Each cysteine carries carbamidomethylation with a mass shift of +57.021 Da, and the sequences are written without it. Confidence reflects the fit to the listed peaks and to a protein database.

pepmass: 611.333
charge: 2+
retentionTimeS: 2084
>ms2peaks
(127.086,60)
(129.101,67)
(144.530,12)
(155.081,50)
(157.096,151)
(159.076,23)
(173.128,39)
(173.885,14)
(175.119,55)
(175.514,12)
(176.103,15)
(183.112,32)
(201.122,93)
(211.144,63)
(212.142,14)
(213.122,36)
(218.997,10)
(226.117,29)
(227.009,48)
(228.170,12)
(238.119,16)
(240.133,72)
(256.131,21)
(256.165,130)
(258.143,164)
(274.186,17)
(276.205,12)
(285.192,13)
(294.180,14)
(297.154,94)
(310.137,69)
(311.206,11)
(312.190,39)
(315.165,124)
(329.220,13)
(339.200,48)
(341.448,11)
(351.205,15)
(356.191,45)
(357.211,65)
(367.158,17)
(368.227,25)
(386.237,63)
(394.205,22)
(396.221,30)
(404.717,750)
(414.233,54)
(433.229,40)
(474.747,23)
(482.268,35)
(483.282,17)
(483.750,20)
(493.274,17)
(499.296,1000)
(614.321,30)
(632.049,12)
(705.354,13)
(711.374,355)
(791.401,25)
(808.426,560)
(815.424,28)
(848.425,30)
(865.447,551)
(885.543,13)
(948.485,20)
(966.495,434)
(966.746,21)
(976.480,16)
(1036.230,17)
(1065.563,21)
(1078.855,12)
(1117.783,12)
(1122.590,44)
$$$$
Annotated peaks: 175.119 is y1 | 274.186 is y2 | 499.296 is y4 | 614.321 is y5 | 711.374 is y6 | 356.191 is y6²⁺ | 808.426 is y7 | 404.717 is y7²⁺ | 865.447 is y8 | 433.229 is y8²⁺ | 966.495 is y9 | 483.750 is y9²⁺ | 1065.563 is y10 | 1122.590 is y11 | 157.096 is b2 | 256.165 is b3 | 357.211 is b4 | 414.233 is b5 | 482.268 is y4-NH3 | 791.401 is y7-NH3 | 848.425 is y8-NH3 | 474.747 is y9-H2O²⁺ | 339.200 is b4-H2O | 396.221 is b5-H2O | 493.274 is b6-H2O | 705.354 is b8-H2O | 129.101 is a2 | 228.170 is a3 | 386.237 is a5 | 127.086 is internal GP-CO | 155.081 is internal GP | 159.076 is internal TG | 173.128 is internal VT-CO | 183.112 is internal VT-H2O | 201.122 is internal VT | 226.117 is internal PQ | 240.133 is internal GVT-H2O | 258.143 is internal GVT | 310.137 is internal PPD | 315.165 is internal GVTG | 367.158 is internal GPPD
Ranking:
  VGVTGPPDPQVR, 99%
Modified residues: none; Elemental formula: C53H88N16O17; Monoisotopic mass: 1220.6513 Da; Intensity explained: 89%; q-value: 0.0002; Protein: Histone acetyltransferase KAT6A (KAT6A, Q92794); Species: Homo sapiens; Measured neutral mass: 1220.651 Da; Residues the ladder does not order: P9-Q10

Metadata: Biological source: Homo sapiens. Conditions of this sample: treatment: bait: KAT6A-TIF2 fusion. The digesting enzyme was trypsin. Note that the data were acquired on Orbitrap Exploris 480 with HCD fragmentation.